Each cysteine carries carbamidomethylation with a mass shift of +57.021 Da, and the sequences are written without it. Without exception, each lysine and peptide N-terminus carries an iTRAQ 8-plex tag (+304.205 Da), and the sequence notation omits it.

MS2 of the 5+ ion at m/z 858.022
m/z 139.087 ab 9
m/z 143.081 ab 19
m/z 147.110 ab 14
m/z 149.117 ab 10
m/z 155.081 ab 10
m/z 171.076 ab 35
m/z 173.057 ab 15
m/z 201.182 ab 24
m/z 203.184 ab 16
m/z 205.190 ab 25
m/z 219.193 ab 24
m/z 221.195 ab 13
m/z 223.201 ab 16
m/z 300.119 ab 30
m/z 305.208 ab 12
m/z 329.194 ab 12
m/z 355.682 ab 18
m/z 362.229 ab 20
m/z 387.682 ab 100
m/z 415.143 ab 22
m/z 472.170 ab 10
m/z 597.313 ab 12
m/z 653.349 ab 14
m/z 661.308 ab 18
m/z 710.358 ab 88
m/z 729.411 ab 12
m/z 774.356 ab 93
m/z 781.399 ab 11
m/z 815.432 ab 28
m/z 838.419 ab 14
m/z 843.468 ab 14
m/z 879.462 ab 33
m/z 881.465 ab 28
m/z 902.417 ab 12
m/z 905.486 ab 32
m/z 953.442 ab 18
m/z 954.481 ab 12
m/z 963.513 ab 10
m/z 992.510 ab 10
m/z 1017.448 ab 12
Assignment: not identified
Observed mass: 4285.074 Da

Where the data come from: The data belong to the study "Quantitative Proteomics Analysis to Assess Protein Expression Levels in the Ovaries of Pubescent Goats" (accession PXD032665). This one is from Capra hircus. The sample: strain: Anhui white goat; material: ovary; itraq mix: prepubertal and pubertal ovaries. Digestion of the proteins employed trypsin. Recorded on Q Exactive HF.